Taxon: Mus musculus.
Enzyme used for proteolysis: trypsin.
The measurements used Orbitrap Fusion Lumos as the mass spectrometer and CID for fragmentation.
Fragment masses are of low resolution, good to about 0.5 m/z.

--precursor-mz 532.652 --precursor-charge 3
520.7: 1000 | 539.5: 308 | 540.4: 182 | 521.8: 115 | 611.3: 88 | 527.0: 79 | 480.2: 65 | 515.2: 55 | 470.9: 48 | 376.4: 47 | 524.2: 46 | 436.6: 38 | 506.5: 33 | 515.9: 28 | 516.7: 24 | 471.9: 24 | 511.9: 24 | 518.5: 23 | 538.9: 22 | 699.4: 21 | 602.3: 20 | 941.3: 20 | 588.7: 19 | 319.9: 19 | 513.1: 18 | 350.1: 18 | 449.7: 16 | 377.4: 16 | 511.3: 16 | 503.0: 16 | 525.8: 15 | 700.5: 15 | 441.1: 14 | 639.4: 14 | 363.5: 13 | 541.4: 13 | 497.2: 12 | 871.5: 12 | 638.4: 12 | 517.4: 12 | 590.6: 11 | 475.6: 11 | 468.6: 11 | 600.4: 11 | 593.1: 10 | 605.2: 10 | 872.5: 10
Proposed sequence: (+229.16)-ITVGVDGSVYK(+229.16)
Conf.: high
PTMs: a TMT 6/10/11-plex tag on the N-terminus and a TMT 6/10/11-plex tag on K11 | Elemental formula: C67[13C]8H124N14[15N]2O21 | Theoretical neutral mass: 1594.9336 Da | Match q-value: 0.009 | From protein: Hexokinase-4 (Gck, P52792) | Species: Mus musculus | Neutral mass: 1594.934 Da | Order taken from the database: I1-V5, D6-V9
Assigned peaks: 376.4 = y1; 377.4 = y1 13C; 470.9 = b8-H2O^2; 520.7 = b9-H2O^2; 539.5 = y2; 611.3 = b10^2; 699.4 = b5